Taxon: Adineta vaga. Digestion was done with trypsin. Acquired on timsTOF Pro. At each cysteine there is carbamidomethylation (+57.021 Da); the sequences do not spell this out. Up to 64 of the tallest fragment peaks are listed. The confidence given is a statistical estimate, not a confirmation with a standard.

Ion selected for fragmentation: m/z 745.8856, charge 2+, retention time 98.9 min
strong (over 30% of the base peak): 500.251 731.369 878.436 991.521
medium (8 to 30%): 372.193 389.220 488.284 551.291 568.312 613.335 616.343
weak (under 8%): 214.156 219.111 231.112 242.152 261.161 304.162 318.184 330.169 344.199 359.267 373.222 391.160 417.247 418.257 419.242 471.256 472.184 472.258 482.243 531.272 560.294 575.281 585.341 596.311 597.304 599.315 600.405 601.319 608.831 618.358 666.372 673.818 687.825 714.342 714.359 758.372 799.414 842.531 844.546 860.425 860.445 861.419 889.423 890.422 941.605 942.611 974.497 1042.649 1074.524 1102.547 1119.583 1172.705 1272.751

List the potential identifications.
[Gln->pyro-Glu]-QFLQLFDQALER
Chance of being right: 0.99

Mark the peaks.
- int LQ-CO, 214.156
- a2, 231.112
- int LQ, 242.152
- int FL, 261.161
- y2, 304.162
- a3, 344.199
- b3, 372.193
- int FLQ, 389.220
- int FDQ, 391.160
- y3, 417.247
- y4-NH3, 471.256
- a4, 472.258
- b4-H2O, 482.243
- y4, 488.284
- b4, 500.251
- y9-H2O++, 551.291
- y9++, 560.294
- a5, 585.341
- b5-NH3, 596.311
- y5-NH3, 599.315
- b5, 613.335
- y5, 616.343
- y6-NH3, 714.342
- y6, 731.369
- y7-H2O, 860.425
- y7-NH3, 861.419
- y7, 878.436
- y8-NH3, 974.497
- y8, 991.521
- b9, 1074.524
- y9-NH3, 1102.547
- y9, 1119.583

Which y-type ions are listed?
y2, y3, y4, y5, y6, y7, y8 and y9.